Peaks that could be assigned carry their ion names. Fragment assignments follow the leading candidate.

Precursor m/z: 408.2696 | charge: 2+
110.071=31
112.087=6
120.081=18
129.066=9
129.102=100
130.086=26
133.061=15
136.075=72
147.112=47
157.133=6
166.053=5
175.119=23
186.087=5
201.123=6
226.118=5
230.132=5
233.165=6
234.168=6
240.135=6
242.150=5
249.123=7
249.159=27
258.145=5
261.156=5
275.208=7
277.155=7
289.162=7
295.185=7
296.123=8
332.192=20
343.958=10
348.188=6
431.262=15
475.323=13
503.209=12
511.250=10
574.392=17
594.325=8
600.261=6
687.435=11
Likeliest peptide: no peptide assigned
Observed mass: 814.525 Da

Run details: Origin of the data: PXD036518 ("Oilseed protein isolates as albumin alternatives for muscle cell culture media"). Recorded for this sample: organism: Glycine max; material: soybean protein isolate; extract: alkaline extraction, acid precipitation, soluble at pH 7.2, ultrafiltration 3 kDa. Digestion protease: trypsin. These are HCD spectra acquired on Orbitrap Exploris 480.